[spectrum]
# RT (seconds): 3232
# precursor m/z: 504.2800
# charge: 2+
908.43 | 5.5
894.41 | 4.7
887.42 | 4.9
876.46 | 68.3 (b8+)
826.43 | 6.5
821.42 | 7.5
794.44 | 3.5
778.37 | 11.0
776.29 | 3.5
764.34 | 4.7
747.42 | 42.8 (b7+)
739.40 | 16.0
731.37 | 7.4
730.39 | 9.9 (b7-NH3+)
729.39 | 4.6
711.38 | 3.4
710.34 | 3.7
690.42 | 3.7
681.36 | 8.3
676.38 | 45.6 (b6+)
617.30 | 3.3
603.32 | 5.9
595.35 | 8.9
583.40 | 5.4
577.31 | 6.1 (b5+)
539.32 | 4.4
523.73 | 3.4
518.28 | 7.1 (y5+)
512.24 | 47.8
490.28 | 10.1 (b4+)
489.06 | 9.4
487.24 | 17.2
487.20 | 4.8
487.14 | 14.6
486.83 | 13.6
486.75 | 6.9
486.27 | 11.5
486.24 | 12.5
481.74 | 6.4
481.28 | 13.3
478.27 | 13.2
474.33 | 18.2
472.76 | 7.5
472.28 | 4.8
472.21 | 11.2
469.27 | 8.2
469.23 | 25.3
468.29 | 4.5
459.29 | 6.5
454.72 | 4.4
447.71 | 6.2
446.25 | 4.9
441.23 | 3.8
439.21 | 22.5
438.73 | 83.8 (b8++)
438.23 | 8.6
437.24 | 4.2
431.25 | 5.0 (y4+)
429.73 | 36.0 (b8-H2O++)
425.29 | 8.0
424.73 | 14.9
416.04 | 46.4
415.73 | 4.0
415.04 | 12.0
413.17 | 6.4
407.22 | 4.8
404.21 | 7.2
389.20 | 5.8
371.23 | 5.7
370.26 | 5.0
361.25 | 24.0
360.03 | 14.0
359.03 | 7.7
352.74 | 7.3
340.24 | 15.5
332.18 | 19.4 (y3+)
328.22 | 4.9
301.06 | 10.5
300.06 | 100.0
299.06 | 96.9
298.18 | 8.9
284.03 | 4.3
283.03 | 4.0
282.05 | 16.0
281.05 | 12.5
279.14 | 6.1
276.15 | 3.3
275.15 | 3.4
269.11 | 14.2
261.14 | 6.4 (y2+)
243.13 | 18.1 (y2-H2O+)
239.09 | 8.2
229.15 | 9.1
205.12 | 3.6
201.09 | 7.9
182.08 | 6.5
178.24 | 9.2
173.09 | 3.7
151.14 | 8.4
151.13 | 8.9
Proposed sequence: SRVFSVAEL
Posterior probability: 99%
Competing matches: none in contention
Mods: none
Calculated mass: 1006.5447 Da
Precursor mass error: +0.7 ppm
Share of listed intensity explained: 27%
Bond coverage: 5 of 8
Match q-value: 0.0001
Organism: Homo sapiens
Observed mass: 1006.545 Da
Order taken from the database: S1-F4

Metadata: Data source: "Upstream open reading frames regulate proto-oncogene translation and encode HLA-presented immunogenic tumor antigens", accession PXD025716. The sample was prepared from Homo sapiens. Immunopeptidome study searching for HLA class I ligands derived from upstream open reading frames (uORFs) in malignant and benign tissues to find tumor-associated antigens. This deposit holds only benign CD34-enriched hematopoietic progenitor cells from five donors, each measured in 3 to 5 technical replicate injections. Enzyme: none (no digestion step). The method of fragmentation was CID.